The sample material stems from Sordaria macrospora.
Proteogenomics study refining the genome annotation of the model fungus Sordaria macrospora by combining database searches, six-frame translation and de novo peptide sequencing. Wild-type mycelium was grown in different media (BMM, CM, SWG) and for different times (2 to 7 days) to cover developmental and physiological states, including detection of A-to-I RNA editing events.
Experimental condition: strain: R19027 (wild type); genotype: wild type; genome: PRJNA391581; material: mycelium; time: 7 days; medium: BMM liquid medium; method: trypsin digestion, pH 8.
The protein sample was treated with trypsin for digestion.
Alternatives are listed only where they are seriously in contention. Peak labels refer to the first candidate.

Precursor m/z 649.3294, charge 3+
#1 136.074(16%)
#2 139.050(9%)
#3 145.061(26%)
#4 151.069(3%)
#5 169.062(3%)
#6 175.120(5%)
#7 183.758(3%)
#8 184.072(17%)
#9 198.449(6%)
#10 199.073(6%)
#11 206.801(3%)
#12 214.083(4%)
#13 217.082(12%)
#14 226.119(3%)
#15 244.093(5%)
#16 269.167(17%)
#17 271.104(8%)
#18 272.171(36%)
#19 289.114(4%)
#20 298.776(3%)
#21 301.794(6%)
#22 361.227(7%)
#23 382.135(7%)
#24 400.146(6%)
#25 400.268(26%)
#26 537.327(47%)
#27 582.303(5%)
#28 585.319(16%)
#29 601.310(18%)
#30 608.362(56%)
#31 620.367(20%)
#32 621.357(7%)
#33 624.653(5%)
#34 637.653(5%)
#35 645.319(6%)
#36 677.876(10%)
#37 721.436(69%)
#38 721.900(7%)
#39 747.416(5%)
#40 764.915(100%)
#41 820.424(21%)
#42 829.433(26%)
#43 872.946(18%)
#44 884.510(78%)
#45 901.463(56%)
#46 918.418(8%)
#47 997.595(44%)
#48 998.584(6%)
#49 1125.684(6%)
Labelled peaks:
764.92 → y13++
884.51 → y7
608.36 → y5
901.46 → y16++
537.33 → y4
997.60 → y8
272.17 → y2
145.06 → b2
400.27 → y3
829.43 → y14++
820.42 → y14-H2O++
620.37 → y10++
601.31 → y16+++
872.95 → y15++
184.07 → b3-H2O
269.17 → y4++
136.07 → Imm-Y
217.08 → internal SE
677.88 → y11++
271.10 → b4-H2O
361.23 → y6++
1125.68 → y9
400.15 → b5-H2O
582.30 → y15+++
175.12 → y1
289.11 → b4
Putative IDs:
#1 GSGSESSDNKLYLAHKPR, confident, 99%
Mods: none | Neutral mass: 1944.966 Da | Order not fixed by the main ion series: G1-S2